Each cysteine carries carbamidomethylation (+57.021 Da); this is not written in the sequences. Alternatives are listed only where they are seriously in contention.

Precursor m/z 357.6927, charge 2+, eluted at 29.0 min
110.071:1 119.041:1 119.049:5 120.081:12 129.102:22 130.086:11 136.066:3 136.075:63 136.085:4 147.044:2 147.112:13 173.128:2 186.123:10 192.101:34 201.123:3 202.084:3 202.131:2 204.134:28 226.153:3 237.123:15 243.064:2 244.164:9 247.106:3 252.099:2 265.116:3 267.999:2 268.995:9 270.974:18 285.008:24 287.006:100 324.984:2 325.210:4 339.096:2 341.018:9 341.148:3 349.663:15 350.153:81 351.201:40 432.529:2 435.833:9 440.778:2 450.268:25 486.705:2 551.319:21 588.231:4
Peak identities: 147.11: y1; 204.13: y2; 351.20: y3; 450.27: y4; 551.32: y5; 265.12: b2; 129.10: y1-H2O; 130.09: y1-NH3; 186.12: y2-H2O; 247.11: b2-H2O; 237.12: a2; 120.08: immonium F; 136.08: immonium Y
Match: YTVFGK - 99%
Mods: none
From protein: Peptidyl-prolyl cis-trans isomerase-like 3 (PPIL3, Q9H2H8)
Protein positions: 115-120
Organism: Homo sapiens
Measured neutral mass: 713.371 Da
Residues the ladder does not order: none

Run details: The sample was sourced from Homo sapiens. Cleaved with trypsin. Fragmented by HCD.